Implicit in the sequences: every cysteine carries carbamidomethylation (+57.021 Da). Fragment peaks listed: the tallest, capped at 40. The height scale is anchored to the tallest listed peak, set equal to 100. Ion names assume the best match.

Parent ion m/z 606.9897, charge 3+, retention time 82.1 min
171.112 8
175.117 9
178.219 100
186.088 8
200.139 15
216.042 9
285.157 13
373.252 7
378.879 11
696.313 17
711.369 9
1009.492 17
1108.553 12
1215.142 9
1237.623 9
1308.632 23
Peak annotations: y10 (1308.632); y7 (1009.492); y5 (696.313); b3 (285.157); y8 (1108.553); y11(2+) (711.369); y9 (1237.623); y1 (175.117); b2 (171.112); internal AN (186.088)
Proposed sequence: VANIIAEVAK[+114.0429]NEFMR - 0.99
Mods: a diglycine remnant of ubiquitin on K10 | Chemical formula: C79H131N23O24S | Theoretical neutral mass: 1817.9458 Da | Matched intensity: 45% | Cleavages seen: 9 of 14 | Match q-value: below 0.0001 | Protein: Rap1 GTPase-GDP dissociation stimulator 1 (RAP1GDS1, P52306) | Precursor neutral mass: 1817.947 Da | Stretches of unproven order: V1-A2, A9-K10, N11-M14

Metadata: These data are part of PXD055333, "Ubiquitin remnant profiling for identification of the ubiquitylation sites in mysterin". Sample: Homo sapiens. Experimental condition: strain: HEK293T; material: cells; genotype: mysterin RING finger mutant (H4014N) overexpression; extract: K-ε-GG ubiquitin remnant peptide enrichment. Protease used: trypsin. Acquisition: HCD on Orbitrap Fusion Lumos.